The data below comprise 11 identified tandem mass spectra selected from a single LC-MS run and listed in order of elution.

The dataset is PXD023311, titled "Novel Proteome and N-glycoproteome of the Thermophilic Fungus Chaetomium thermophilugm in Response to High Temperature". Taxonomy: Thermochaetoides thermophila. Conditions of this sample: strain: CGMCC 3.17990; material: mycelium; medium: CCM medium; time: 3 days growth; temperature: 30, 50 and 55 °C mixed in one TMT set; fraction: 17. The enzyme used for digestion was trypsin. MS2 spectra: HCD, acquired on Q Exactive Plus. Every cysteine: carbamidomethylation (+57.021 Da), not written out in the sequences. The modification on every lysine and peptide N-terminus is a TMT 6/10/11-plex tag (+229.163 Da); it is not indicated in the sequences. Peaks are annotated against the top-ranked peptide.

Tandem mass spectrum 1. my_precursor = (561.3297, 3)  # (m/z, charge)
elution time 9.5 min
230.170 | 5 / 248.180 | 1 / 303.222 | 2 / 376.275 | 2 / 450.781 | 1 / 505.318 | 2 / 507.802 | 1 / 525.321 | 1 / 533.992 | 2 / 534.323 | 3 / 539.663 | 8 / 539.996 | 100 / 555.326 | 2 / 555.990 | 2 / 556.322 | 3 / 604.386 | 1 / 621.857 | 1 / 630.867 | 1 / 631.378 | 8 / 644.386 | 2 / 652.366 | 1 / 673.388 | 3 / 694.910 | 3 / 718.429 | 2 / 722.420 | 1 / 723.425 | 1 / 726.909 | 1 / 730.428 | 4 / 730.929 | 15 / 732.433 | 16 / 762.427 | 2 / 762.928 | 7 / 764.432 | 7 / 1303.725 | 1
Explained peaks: 539.996: precursor-CH4SO³⁺, 230.170: whole tag, 376.275: y1, 505.318: y2, 718.429: y4, 555.326: precursor-H2O³⁺, 303.222: a1, 604.386: y3
Likeliest peptide: TM[Oxidation]KENVEK, 90%

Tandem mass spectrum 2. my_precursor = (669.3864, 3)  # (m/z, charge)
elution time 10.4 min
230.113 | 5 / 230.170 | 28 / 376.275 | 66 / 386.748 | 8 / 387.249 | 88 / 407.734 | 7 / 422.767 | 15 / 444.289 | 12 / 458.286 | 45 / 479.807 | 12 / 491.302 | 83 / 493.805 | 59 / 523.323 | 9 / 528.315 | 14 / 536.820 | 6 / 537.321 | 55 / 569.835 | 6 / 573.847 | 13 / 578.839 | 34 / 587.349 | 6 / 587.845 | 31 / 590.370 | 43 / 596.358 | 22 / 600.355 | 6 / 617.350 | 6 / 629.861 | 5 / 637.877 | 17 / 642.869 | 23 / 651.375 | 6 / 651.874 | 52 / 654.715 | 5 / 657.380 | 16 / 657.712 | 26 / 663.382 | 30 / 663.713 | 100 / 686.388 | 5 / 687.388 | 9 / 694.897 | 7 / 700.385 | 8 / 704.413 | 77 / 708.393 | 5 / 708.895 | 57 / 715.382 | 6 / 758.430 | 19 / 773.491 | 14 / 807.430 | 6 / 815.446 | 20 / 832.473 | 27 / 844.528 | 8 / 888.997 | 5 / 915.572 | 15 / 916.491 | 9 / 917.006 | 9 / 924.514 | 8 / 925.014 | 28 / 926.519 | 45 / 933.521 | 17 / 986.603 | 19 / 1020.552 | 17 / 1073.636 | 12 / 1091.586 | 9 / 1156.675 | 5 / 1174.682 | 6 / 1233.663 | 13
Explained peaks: 663.713: precursor-NH3³⁺, 387.249: b3²⁺, 491.302: y2, 704.413: y4, 376.275: y1, 493.805: b6²⁺, 708.895: b10²⁺, 537.321: b7²⁺, 651.874: b9²⁺, 458.286: b5²⁺, 590.370: y3, 578.839: b8-H2O²⁺, 587.845: b8²⁺, 663.382: precursor-H2O³⁺, 230.170: whole tag, 832.473: y5, 642.869: b9-H2O²⁺, 815.446: y5-NH3, 986.603: b6, 758.430: b11²⁺, 1020.552: y7, 933.521: y6, 422.767: b4²⁺, 915.572: b5, 773.491: b3, 528.315: b7-H2O²⁺, 1233.663: y10, 1073.636: b7, 1091.586: y8, 916.491: y6-NH3, 687.388: y4-NH3, 844.528: b4, 700.385: b10-NH3²⁺, 407.734: y5-H2O²⁺, 1174.682: b8, 807.430: b12-NH3²⁺, 230.113: int TQ, 1156.675: b8-H2O
Likeliest peptide: KADAAASTQNVDK, 99%

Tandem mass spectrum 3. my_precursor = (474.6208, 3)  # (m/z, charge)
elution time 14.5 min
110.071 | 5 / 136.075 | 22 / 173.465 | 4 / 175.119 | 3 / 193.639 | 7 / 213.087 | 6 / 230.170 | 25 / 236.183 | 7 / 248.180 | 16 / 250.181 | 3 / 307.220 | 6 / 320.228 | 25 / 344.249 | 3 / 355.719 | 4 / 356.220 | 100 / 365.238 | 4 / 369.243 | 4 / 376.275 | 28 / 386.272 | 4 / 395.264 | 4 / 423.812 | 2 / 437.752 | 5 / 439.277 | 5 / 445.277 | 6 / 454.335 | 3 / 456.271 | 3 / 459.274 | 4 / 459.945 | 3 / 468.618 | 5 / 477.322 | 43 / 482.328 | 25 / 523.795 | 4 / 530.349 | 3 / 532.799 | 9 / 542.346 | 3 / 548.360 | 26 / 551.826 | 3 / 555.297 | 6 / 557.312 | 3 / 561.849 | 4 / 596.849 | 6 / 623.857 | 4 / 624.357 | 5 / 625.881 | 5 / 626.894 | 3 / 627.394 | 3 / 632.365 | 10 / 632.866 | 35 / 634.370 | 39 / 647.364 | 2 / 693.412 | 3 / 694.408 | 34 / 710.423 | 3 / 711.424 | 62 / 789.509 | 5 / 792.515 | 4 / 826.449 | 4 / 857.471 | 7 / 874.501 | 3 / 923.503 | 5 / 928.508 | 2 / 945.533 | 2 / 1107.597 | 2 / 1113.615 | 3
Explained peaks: 356.220: b4²⁺, 711.424: precursor²⁺, 477.322: y2, 694.408: b4-NH3, 376.275: y1, 548.360: y3, 482.328: b2-NH3, 230.170: whole tag, 136.075: imm Y, 193.639: b1²⁺, 857.471: b5-NH3, 213.087: int PD, 437.752: b5²⁺, 468.618: precursor-H2O³⁺, 923.503: y6, 386.272: b1, 523.795: b7²⁺, 826.449: y5, 530.349: y3-H2O, 693.412: y4-H2O, 250.181: b2²⁺, 874.501: b5, 945.533: b6, 928.508: b6-NH3
Likeliest peptide: RLPDYATK, 99%

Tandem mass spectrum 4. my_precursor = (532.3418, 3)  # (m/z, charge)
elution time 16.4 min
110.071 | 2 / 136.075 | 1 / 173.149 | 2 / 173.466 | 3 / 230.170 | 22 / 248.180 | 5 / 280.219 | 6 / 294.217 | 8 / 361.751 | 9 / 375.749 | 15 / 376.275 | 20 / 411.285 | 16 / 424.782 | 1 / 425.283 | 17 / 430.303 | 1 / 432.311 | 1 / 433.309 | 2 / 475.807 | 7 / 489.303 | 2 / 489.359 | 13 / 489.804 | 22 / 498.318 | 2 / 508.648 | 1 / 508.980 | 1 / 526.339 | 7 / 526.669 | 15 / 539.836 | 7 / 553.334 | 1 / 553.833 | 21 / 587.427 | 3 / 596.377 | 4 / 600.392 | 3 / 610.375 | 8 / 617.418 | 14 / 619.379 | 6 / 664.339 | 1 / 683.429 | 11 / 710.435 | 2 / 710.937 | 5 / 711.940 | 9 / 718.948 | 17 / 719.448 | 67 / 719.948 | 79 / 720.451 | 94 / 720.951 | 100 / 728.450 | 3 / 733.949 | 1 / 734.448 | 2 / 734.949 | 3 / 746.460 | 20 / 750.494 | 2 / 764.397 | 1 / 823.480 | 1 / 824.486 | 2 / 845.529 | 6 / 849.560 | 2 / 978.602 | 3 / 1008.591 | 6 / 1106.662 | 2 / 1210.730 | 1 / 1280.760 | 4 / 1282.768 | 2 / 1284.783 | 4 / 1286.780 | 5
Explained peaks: 489.804: b4²⁺, 230.170: whole tag, 553.833: b5²⁺, 376.275: y1, 746.460: y4, 425.283: b3²⁺, 375.749: b2²⁺, 526.669: precursor-NH3³⁺, 617.418: y3, 489.359: y2, 610.375: b6²⁺, 294.217: b1²⁺, 526.339: precursor-H2O³⁺, 845.529: y5, 1008.591: y6, 587.427: b1, 600.392: y3-NH3, 978.602: b4, 728.450: y4-H2O, 750.494: b2, 849.560: b3, 1106.662: b5, 136.075: imm Y
Likeliest peptide: KYVEQLK, 99%

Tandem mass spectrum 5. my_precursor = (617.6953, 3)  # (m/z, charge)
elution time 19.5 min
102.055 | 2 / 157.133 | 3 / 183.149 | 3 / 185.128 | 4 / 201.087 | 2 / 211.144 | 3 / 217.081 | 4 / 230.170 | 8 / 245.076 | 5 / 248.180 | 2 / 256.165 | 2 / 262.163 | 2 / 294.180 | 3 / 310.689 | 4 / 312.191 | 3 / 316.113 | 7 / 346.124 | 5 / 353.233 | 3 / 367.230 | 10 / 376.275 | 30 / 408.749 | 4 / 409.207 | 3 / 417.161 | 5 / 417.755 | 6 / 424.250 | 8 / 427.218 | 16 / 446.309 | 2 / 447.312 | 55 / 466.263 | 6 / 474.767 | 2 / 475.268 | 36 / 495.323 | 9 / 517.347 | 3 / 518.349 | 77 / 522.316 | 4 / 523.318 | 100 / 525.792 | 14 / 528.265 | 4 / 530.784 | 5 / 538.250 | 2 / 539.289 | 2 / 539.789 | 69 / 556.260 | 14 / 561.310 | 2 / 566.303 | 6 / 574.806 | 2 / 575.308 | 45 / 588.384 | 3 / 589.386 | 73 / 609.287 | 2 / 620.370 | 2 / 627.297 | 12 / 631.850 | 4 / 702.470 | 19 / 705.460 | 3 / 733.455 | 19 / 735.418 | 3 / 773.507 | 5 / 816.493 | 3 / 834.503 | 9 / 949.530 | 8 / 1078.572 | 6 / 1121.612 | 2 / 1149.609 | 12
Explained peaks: 523.318: b3, 518.349: y3, 589.386: y4, 539.789: b8²⁺, 447.312: y2, 575.308: b9²⁺, 475.268: b7²⁺, 376.275: y1, 702.470: y5, 733.455: b5, 427.218: int PLTD, 556.260: int PLTDE, 1149.609: b9, 627.297: int PLTDEA, 367.230: b1, 495.323: a3, 834.503: b6, 230.170: whole tag, 949.530: b7, 424.250: b2, 316.113: int DEA, 417.755: b6²⁺, 466.263: b7-H2O²⁺, 1078.572: b8, 566.303: b9-H2O²⁺, 773.507: y6, 245.076: int DE, 530.784: b8-H2O²⁺, 346.124: int TDE, 417.161: int TDEA, 217.081: int TD, 310.689: b4²⁺, 408.749: b6-H2O²⁺, 631.850: b10²⁺, 185.128: int AL, 312.191: int PLT, 816.493: b6-H2O, 211.144: int PL, 294.180: int PLT-H2O, 157.133: int AL-CO, 705.460: a5, 183.149: int PL-CO, 201.087: int EA, 262.163: b3²⁺, 1121.612: a9, 256.165: int ALA, 620.370: b4, 102.055: imm E
Likeliest peptide: HGVPLTDEALAAAK, 99%

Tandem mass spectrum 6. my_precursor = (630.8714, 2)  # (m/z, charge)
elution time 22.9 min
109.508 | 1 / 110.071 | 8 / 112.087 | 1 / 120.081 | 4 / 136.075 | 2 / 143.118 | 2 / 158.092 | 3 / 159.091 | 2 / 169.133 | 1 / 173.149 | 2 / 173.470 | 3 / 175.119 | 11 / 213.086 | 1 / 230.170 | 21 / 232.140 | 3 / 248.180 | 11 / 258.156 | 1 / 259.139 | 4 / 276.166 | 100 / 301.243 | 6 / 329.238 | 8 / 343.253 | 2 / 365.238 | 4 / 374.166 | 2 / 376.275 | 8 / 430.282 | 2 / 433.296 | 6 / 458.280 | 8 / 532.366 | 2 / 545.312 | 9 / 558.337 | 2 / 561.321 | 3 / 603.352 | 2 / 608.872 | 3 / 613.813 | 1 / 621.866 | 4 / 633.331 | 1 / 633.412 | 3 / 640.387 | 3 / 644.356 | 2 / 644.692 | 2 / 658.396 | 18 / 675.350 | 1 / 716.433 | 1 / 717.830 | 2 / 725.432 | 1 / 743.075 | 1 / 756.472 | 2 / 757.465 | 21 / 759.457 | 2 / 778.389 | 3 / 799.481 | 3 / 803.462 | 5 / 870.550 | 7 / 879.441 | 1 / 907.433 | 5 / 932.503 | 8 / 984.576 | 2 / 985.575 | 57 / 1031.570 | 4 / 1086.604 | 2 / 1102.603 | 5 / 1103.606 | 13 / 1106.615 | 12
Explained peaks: 276.166: y2, 985.575: b7, 230.170: whole tag, 757.465: b5, 658.396: b4, 175.119: y1, 545.312: b3, 329.238: b1, 932.503: y8, 458.280: b2, 870.550: b6, 301.243: a1, 803.462: y7, 259.139: y2-NH3, 621.866: precursor-H2O²⁺, 158.092: y1-NH3, 640.387: b4-H2O, 430.282: a2, 374.166: y3-NH3, 716.433: y6, 112.087: imm R-NH3, 258.156: y2-H2O
Likeliest peptide: VESIVLDTR, 99%

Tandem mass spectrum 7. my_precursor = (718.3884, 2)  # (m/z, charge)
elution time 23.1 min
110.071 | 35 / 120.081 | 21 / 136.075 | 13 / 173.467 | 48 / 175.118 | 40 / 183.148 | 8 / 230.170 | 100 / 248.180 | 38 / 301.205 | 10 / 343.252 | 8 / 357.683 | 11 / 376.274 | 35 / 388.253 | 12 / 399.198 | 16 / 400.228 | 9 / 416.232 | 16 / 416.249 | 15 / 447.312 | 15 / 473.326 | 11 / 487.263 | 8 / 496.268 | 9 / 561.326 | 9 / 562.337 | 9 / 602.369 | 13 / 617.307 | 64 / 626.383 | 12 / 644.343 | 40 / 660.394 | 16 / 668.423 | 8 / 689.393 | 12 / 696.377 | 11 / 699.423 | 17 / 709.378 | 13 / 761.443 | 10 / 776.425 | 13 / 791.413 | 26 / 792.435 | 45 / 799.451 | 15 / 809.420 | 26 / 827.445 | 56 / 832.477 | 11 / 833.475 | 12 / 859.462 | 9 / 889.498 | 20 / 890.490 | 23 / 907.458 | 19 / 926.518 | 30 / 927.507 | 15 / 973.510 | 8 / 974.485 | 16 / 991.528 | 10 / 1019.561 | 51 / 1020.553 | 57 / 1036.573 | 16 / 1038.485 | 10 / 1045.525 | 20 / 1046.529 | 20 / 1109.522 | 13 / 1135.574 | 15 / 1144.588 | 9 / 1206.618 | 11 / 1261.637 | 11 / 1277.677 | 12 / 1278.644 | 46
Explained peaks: 230.170: whole tag, 1020.553: y9, 792.435: y7, 175.118: y1, 644.343: b4, 791.413: b5, 120.081: imm F, 907.458: y8, 416.232: b2, 1135.574: y10, 709.378: precursor-H2O²⁺, 991.528: b7, 301.205: b1, 973.510: b7-H2O
Likeliest peptide: ADLDFVTAQAR, 99%

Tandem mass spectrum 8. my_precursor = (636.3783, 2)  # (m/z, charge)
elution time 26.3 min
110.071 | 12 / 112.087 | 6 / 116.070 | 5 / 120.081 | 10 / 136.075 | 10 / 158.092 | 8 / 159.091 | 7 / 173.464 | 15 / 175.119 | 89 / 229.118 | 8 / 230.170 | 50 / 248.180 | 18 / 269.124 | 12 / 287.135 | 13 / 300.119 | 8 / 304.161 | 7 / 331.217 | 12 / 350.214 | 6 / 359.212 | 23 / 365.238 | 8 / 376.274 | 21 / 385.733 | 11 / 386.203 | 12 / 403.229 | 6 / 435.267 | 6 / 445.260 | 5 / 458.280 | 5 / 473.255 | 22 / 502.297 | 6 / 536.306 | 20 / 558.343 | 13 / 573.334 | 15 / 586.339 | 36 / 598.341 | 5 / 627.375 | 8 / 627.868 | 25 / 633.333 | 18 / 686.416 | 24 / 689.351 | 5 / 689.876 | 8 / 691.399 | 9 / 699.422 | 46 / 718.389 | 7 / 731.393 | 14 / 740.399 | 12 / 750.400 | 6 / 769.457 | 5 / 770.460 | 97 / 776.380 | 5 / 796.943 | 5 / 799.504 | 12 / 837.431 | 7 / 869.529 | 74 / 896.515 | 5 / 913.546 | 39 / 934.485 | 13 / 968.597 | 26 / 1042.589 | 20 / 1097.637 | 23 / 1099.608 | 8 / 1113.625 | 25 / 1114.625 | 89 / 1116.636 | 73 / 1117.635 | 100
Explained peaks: 770.460: b5, 175.119: y1, 869.529: b6, 230.170: whole tag, 699.422: b4, 913.546: y8, 586.339: b3, 968.597: b7, 627.868: precursor-NH3²⁺, 686.416: y6, 1097.637: b8, 359.212: b1, 473.255: b2, 573.334: y5, 287.135: y2-NH3, 558.343: a3, 799.504: y7, 331.217: a1, 386.203: y3-NH3, 627.375: precursor-H2O²⁺, 229.118: int VE, 158.092: y1-NH3, 304.161: y2, 112.087: imm R-NH3, 502.297: y4, 403.229: y3, 896.515: y8-NH3, 445.260: a2
Likeliest peptide: ENLLAVVER, 99%

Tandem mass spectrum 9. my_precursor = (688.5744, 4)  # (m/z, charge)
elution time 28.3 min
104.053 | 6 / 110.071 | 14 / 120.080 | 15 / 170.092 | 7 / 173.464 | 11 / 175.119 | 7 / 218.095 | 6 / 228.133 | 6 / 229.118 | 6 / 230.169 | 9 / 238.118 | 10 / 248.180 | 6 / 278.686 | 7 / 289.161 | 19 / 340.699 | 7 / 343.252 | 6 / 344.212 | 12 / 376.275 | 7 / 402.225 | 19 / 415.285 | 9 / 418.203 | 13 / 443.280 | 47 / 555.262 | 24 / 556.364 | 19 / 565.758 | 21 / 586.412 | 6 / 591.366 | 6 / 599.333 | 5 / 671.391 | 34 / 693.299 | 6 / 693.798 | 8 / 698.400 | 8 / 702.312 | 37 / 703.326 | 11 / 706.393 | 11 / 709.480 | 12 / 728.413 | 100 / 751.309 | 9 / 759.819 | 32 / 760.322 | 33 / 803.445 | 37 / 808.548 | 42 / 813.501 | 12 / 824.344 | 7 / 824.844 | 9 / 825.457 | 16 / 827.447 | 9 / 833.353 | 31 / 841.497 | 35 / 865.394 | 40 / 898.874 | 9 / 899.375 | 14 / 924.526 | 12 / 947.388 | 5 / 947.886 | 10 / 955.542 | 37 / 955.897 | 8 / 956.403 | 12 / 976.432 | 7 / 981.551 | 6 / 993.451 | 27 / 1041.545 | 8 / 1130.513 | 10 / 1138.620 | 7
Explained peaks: 728.413: b5, 443.280: b2, 865.394: y7, 702.312: y12²⁺, 955.542: b7, 841.497: b6, 671.391: b4, 760.322: y13²⁺ iso1, 759.819: y13²⁺, 833.353: y14²⁺, 993.451: y8, 555.262: y5, 565.758: y9²⁺, 556.364: b3, 289.161: y3, 120.080: imm F, 899.375: y15²⁺ iso1, 110.071: imm H, 418.203: y4, 813.501: a6, 344.212: b1, 956.403: y16²⁺ iso1, 1130.513: y9, 947.886: y16-NH3²⁺ iso1, 230.169: whole tag, 751.309: y13-NH3²⁺, 824.844: y14-NH3²⁺, 898.874: y15²⁺, 415.285: a2, 955.897: y16²⁺, 693.798: y12-NH3²⁺, 976.432: y8-NH3, 175.119: y1, 824.344: y14-H2O²⁺, 693.299: y12-H2O²⁺, 228.133: int LN, 104.053: imm M, 229.118: int LD, 947.388: y16-NH3²⁺
Likeliest peptide: NVLDGLNMFDGTDHQYFHEGGR, 99%

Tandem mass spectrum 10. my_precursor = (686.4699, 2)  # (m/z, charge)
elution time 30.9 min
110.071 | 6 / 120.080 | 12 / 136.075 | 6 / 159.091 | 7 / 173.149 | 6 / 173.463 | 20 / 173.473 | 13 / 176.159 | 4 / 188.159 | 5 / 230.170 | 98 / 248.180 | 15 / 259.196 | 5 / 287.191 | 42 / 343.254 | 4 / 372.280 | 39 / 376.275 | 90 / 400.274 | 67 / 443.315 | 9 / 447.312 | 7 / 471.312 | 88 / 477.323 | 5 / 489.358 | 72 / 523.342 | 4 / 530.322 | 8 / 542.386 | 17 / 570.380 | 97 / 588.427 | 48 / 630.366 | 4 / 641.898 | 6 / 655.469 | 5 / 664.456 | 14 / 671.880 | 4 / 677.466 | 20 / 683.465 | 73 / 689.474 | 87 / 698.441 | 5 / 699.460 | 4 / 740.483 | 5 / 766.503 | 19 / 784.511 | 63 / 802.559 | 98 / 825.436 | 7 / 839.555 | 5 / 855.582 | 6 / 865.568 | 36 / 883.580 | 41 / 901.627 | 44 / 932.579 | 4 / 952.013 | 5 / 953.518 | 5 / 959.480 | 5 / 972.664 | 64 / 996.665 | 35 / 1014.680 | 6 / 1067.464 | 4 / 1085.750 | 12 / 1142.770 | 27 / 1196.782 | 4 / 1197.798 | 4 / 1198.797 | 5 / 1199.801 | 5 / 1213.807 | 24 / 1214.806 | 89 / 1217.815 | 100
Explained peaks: 802.559: y5, 230.170: whole tag, 570.380: b4, 376.275: y1, 471.312: b3, 689.474: y4, 683.465: b5, 489.358: y2, 400.274: b2, 972.664: y7, 784.511: b6, 588.427: y3, 901.627: y6, 287.191: b1, 883.580: b7, 372.280: a2, 865.568: b7-H2O, 996.665: b8, 677.466: precursor-H2O²⁺, 766.503: b6-H2O, 542.386: a4, 1085.750: y8, 443.315: a3, 855.582: a7, 655.469: a5, 259.196: a1
Likeliest peptide: GIAVLTVLK, 99%

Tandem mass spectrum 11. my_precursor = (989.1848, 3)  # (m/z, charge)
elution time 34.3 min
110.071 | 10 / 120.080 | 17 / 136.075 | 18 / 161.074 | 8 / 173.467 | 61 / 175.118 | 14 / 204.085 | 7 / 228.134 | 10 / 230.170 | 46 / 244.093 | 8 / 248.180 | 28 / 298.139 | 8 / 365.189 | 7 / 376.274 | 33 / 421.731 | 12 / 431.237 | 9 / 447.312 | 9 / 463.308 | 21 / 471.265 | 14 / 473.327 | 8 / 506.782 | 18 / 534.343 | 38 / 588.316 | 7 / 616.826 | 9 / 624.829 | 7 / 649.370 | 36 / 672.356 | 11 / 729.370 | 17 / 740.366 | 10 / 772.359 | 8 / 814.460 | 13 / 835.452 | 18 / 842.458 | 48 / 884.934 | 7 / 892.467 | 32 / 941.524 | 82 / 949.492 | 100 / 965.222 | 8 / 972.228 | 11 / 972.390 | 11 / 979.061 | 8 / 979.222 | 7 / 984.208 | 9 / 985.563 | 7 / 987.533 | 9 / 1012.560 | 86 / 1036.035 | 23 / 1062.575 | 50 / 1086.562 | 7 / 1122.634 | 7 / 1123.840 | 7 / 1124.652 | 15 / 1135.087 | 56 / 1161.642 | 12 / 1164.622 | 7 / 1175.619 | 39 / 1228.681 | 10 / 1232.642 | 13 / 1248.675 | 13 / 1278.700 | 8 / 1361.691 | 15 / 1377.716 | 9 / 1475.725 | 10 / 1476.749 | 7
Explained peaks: 949.492: y7, 1012.560: b8, 941.524: b7, 1062.575: y8, 842.458: b6, 230.170: whole tag, 1175.619: b9, 534.343: y3, 649.370: y4, 376.274: y1, 892.467: y6, 463.308: y2, 136.075: imm Y, 835.452: y5, 729.370: b5, 1361.691: b11, 1248.675: y10, 1232.642: b10, 814.460: a6, 1161.642: y9, 672.356: b4, 1475.725: b13, 228.134: int GGL, 1377.716: y11, 244.093: int DQ
Likeliest peptide: ADQQGLVAYGEGGLESVLGGWDASK, 90%